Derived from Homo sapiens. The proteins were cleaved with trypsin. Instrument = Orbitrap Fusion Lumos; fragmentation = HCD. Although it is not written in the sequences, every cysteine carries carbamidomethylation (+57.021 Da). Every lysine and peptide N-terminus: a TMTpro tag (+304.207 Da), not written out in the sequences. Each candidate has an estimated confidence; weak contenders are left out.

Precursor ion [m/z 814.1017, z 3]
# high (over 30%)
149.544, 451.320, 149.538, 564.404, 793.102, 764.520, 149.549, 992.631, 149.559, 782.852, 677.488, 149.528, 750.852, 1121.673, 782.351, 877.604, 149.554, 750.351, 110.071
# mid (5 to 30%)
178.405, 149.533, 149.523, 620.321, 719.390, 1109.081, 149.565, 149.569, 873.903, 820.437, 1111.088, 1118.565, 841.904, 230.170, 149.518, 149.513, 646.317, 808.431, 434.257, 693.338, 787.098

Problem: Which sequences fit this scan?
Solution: EGEVTTM(ox)NHEDLSLLK (99%)

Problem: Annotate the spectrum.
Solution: imm H 110.071, b1 434.257, y1 451.320, y2 564.404, b3 620.321, y3 677.488, b4 719.390, y4 764.520, b11^2+ 782.351, b11^2+ iso1 782.852, precursor-17^3+ 808.431, b5 820.437, y5 877.604, y6 992.631, b8-64 1118.565, y7 1121.673

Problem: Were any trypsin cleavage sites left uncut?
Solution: No missed sites.

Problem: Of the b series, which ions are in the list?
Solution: b1, b3, b4, b5 and b11.

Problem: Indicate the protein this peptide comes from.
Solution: ATP-dependent RNA helicase SUPV3L1, mitochondrial (SUPV3L1, Q8IYB8), residues 480 to 495.